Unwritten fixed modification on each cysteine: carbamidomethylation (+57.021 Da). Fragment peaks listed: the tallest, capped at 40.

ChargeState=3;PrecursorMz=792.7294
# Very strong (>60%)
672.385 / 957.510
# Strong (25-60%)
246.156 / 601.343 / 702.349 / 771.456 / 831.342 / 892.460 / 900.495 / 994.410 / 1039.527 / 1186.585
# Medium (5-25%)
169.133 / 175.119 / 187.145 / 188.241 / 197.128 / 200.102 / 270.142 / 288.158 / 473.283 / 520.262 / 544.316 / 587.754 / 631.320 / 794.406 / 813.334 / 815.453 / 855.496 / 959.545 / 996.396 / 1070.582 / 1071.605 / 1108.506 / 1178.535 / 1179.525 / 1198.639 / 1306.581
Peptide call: FHEGMGTAYLAQIGEVAGAALNR
P(correct): 0.99
Mods: none; Intensity explained: 55%; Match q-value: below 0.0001; Source protein: DUF484 family protein (Rmet_0056, Q1LSD4); Location: 198-220; Species: Cupriavidus metallidurans; Stretches of unproven order: F1-A8, L10-A11, A20-N22
Fragment ions: 175.119 (y1+), 200.102 (int AQ), 473.283 (y4+), 544.316 (y5+), 601.343 (y6+), 672.385 (y7+), 771.456 (y8+), 813.334 (b8-H2O+), 831.342 (b8+), 900.495 (y9+), 957.510 (y10+), 994.410 (b9+), 1070.582 (y11+), 1178.535 (b11+), 1198.639 (y12+), 1306.581 (b12+)

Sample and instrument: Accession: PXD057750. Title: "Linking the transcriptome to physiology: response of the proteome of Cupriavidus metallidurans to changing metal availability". Taxonomy: Cupriavidus metallidurans CH34. Proteolytic enzyme: trypsin. The peptide ions were fragmented by HCD; the mass spectrometer was Orbitrap Exploris 480.